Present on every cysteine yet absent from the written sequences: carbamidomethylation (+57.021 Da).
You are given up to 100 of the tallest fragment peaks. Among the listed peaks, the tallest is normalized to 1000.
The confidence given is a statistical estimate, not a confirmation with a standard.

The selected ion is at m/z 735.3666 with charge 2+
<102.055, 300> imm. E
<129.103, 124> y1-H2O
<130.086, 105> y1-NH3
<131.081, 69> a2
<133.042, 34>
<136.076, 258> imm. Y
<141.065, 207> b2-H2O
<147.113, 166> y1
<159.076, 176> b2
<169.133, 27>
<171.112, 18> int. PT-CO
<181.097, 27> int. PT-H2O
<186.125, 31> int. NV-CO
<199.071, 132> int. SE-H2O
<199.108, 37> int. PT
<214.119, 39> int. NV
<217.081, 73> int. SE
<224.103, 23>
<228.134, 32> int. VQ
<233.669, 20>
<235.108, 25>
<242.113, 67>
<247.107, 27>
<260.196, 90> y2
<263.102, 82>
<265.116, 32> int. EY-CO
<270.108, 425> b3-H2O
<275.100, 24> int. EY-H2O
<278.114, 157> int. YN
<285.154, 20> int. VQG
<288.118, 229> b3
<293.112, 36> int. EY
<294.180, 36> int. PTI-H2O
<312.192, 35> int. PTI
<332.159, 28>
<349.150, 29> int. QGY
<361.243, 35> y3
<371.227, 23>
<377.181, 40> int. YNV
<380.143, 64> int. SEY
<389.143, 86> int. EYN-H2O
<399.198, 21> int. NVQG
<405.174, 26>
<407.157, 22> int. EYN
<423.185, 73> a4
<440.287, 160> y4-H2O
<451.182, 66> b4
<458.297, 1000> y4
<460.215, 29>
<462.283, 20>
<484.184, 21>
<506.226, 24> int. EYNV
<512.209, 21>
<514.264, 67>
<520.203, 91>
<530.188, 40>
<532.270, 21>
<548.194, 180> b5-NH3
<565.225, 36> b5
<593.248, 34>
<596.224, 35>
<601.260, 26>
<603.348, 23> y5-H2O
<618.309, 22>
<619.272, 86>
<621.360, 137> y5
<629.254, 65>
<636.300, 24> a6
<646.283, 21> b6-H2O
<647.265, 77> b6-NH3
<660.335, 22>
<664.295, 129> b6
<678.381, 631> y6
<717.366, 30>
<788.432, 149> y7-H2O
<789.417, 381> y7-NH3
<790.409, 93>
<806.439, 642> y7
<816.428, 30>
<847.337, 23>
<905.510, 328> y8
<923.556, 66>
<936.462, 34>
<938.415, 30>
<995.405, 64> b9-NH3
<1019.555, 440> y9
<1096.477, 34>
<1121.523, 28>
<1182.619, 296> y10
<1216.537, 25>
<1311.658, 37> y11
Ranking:
1. ASEYNVQGYPTIK | near certain
Chemical formula: C66H100N16O22
Calculated monoisotopic mass: 1468.7198 Da
Precursor error: -0.8 ppm
Bonds covered: 11 of 12
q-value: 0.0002
Neutral mass: 1468.719 Da
Residues whose order the peaks leave open: A1-S2

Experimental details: Conditions of this sample: material: salivary glands (mature females); extract: soluble protein, trypsin digest. Proteolytic enzyme: trypsin. Instrument for these spectra: Q Exactive Plus.